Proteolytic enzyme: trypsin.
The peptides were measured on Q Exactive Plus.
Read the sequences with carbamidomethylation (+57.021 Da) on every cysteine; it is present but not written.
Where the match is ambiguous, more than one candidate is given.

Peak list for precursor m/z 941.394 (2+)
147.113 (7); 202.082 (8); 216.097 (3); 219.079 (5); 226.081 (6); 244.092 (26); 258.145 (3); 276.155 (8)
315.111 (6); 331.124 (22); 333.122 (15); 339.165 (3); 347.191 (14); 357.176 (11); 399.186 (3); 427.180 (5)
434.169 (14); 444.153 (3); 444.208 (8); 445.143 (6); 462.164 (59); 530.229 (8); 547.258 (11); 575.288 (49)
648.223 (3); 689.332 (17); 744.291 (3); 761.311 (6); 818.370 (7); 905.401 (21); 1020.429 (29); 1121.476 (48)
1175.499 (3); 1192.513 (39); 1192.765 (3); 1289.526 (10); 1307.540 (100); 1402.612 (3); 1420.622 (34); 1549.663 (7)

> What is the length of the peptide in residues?
17 residues long.

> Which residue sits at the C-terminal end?
Lysine (K)

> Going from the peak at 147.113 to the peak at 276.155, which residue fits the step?
The spacing of 129.042 matches glutamate (E), whose residue mass is 129.043.

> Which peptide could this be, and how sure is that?
MSNEIDATDSENPMAEK
How sure: high
Competing matches: none in contention

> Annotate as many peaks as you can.
147.113 y1, 202.082 int SN, 216.097 int NE-CO, 219.079 b2, 226.081 int NE-H2O, 244.092 int NE, 258.145 y2-H2O, 276.155 y2, 315.111 b3-H2O, 331.124 int SNE, 333.122 b3, 339.165 int NEI-H2O, 347.191 y3, 357.176 int NEI, 434.169 a4, 444.153 b4-H2O, 444.208 int SNEI, 445.143 b4-NH3, 462.164 b4, 575.288 y5, 689.332 y6, 744.291 b7-NH3, 761.311 b7, 818.370 y7, 905.401 y8, 1020.429 y9, 1121.476 y10, 1192.513 y11, 1289.526 y12-H2O, 1307.540 y12, 1402.612 y13-H2O, 1420.622 y13, 1549.663 y14

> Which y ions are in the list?
y1, y2, y3, y5, y6, y7, y8, y9, y10, y11, y12, y13 and y14.

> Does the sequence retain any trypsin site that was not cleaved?
There are none.